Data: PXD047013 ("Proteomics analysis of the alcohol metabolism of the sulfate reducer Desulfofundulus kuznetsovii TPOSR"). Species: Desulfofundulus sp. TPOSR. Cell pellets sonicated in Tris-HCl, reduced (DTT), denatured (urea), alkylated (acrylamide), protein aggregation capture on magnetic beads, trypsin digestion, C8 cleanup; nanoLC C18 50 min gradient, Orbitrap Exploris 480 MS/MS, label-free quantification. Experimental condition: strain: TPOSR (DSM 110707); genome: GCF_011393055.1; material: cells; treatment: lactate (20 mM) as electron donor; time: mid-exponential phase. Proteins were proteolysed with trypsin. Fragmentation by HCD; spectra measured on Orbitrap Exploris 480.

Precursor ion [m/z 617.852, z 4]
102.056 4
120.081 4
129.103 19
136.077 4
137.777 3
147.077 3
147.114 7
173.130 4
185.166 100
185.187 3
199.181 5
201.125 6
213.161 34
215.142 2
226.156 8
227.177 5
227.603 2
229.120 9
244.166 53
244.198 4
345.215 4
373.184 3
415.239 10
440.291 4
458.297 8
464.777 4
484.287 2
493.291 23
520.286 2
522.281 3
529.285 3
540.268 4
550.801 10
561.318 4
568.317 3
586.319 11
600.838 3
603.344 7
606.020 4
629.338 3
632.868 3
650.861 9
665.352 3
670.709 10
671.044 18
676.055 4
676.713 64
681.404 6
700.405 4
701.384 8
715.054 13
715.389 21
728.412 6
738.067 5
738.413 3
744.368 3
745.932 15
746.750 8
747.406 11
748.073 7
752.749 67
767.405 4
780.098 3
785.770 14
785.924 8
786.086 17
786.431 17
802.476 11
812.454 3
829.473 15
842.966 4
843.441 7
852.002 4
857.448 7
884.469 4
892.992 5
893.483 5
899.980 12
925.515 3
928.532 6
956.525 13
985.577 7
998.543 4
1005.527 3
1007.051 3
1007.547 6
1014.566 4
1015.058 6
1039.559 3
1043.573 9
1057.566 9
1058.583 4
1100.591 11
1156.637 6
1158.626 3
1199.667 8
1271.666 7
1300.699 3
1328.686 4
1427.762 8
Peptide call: LVIDPDRFLVTVDGVKQDLTPK
How sure: very high, 99%
Molecular formula: C112H186N28O34; Bond coverage: 18 of 21; Source protein: Stage 0 sporulation protein A homolog (SAMN02745219_00660, A0A1M6CG43); Protein positions: 143-164
Interpreted peaks: 120.081 imm(F), 129.103 y1-H2O, 147.114 y1, 173.130 int VT-CO, 185.166 a2, 201.125 int VT, 213.161 b2, 215.142 int LT, 226.156 y2-H2O, 229.120 int ID, 244.166 y2, 345.215 y3, 415.239 y7²⁺, 440.291 y4-H2O, 458.297 y4, 464.777 y8²⁺, 484.287 y9-H2O²⁺, 493.291 y9²⁺, 550.801 y10²⁺, 606.020 y16³⁺, 629.338 int PDRFL, 650.861 y12²⁺, 671.044 b18³⁺, 676.713 y18³⁺, 700.405 y13²⁺, 701.384 y6, 715.054 y19³⁺, 715.389 y19³⁺ isotope, 728.412 int PDRFLV, 752.749 y20³⁺, 785.770 y21³⁺, 812.454 y7-NH3, 829.473 y7, 928.532 y8, 956.525 b8, 985.577 y9, 1014.566 y18²⁺, 1100.591 y10, 1199.667 y11, 1300.699 y12